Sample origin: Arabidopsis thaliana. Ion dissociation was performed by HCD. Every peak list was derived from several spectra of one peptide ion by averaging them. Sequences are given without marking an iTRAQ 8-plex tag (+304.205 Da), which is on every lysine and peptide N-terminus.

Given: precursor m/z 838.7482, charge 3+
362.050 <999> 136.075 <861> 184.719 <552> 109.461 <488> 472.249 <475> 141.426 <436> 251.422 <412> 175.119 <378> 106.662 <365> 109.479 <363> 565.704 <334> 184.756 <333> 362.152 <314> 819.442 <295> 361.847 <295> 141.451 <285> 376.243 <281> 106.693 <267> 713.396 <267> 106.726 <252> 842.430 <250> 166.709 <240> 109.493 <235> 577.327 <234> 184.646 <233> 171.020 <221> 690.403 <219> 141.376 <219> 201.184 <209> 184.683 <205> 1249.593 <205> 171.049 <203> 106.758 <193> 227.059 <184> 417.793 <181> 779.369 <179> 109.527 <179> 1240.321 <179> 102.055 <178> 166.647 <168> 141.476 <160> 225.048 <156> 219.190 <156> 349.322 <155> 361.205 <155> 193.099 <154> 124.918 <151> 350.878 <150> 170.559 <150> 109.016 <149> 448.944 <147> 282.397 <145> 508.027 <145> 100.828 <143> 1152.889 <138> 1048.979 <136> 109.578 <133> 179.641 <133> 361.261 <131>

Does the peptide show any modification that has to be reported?
No modifications to list.

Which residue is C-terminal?
R, that is, arginine.

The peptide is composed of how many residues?
19 residues in total.

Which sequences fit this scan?
ASNLEEDEGYFLELQPAER (confidence 0.99)

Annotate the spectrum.
immonium E (102.055) | immonium Y (136.075) | y1 (175.119) | b1 (376.243) | y4 (472.249) | b3 (577.327) | b4 (690.403) | y6 (713.396) | b5 (819.442) | y7 (842.430) | b9 (1249.593)

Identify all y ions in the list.
y1, y4, y6 and y7.

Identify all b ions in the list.
b1, b3, b4, b5 and b9.

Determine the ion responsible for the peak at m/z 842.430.
The peak at m/z 842.430 comes from y7, that is, the last 7 residues (ELQPAER), charge 1+.